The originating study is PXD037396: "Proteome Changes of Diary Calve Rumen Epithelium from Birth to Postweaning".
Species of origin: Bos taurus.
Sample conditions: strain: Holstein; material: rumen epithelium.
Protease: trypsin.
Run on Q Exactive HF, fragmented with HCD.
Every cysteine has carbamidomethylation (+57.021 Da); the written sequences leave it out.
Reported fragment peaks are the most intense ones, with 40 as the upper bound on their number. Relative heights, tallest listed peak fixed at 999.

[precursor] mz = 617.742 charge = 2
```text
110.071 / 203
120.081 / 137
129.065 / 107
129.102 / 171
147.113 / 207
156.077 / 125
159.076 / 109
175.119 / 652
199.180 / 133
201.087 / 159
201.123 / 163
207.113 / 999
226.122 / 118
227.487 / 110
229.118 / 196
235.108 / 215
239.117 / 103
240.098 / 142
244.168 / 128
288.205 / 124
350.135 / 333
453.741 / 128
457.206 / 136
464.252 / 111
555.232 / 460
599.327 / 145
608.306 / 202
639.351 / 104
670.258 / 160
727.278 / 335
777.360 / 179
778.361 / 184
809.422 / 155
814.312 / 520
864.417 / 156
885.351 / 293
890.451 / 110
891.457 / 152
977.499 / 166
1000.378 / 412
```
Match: SFDASGN(deam)GYCR, 99%
Molecular formula: C50H71N15O20S | Theoretical neutral mass: 1233.4721 Da | Explained intensity: 53% | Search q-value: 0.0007 | Taxon: Bos taurus
Peak annotations: 175.119 (y1); 555.232 (y4); 670.258 (y5); 727.278 (y6); 814.312 (y7); 885.351 (y8); 1000.378 (y9); 235.108 (b2); 350.135 (b3); 207.113 (a2); 159.076 (internal AS); 120.081 (Imm-F)